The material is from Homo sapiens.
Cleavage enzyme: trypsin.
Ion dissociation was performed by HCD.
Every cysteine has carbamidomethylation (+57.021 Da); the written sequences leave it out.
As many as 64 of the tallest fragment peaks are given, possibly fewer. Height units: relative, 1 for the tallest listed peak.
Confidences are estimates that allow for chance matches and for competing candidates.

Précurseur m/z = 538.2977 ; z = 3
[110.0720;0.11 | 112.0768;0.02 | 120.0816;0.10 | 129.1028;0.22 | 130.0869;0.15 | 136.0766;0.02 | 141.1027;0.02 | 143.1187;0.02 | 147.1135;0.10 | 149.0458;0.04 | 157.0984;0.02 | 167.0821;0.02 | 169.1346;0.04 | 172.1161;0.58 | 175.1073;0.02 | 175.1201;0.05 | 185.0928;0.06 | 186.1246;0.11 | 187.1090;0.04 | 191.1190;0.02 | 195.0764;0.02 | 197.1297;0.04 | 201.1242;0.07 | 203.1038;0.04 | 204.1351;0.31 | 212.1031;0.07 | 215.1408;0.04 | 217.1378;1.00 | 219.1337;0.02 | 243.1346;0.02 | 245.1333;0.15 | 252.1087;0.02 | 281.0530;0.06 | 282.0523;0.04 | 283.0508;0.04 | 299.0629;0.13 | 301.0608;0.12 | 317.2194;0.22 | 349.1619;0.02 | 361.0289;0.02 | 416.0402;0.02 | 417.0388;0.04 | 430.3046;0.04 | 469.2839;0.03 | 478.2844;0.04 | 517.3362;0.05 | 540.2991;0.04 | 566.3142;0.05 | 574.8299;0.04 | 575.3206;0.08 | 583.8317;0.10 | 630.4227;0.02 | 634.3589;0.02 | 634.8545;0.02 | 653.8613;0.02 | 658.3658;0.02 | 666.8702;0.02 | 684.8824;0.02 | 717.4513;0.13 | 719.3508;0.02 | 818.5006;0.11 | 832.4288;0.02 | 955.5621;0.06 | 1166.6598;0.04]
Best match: MLTTPNHTSLSILGK - 0.99
Molecular formula: C70H121N19O22S | Monoisotopic mass: 1611.8654 Da | Precursor error: +3.6 ppm | Intensity explained: 69% | Protein: Metastasis-associated protein MTA3 (MTA3, Q9BTC8) | Residues: 562-576 | Species: Homo sapiens | Observed mass: 1611.871 Da
Assigned peaks: imm(H) (110.0720) | y1-H2O (129.1028) | y1-NH3 (130.0869) | y1 (147.1135) | TT-CO internal (175.1073) | TT-H2O internal (185.0928) | y2-H2O (186.1246) | y2-NH3 (187.1090) | LT-H2O internal (197.1297) | SL internal (201.1242) | TT internal (203.1038) | y2 (204.1351) | PN internal (212.1031) | LT internal (215.1408) | a2 (217.1378) | b2 (245.1333) | NH internal (252.1087) | y3 (317.2194) | PNH internal (349.1619) | y4 (430.3046) | y9-H2O 2+ (469.2839) | y9 2+ (478.2844) | y5 (517.3362) | y11-H2O 2+ (574.8299) | y11-NH3 2+ (575.3206) | y11 2+ (583.8317) | y6 (630.4227) | y12 2+ (634.3589) | y12 2+ iso1 (634.8545) | y13 2+ (684.8824) | y7 (717.4513) | y8 (818.5006) | y9 (955.5621) | y11 (1166.6598)